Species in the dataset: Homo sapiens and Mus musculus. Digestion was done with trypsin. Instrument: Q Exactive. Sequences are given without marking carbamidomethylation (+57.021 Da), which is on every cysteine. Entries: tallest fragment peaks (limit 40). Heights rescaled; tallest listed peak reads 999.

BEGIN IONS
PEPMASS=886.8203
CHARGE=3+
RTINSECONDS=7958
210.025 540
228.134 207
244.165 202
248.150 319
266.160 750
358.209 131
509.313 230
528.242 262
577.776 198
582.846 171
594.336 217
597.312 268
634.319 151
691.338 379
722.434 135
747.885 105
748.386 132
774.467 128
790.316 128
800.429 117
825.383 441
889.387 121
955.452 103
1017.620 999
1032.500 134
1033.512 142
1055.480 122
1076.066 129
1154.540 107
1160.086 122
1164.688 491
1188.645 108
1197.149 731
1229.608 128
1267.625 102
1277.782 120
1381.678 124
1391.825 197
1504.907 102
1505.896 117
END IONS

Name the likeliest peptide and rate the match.
HKPAFTEEDVLNIFPVVKHVNPK 99%

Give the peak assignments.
{"y2 +PK": 244.165, "y3 +N": 358.209, "y5 +HV": 594.336, "y6 +K": 722.434, "y9 +PVV": 1017.620, "y9^2": 509.313, "y10 +F": 1164.688, "y10^2": 582.846, "y11 +I": 1277.782, "y12 +N": 1391.825, "y13 +L": 1504.907, "y21^2": 1197.149, "b2 +HK": 266.160, "b9": 1055.480, "b9^2": 528.242, "b10 +V": 1154.540, "b10^2": 577.776, "b11 +L": 1267.625, "b11^2": 634.319, "b12 +N": 1381.678, "b12^2": 691.338, "b13^2 +I": 747.885, "y21-NH3^2": 1188.645, "b2-H2O": 248.150, "internal LN": 228.134, "b13^2 iso1": 748.386}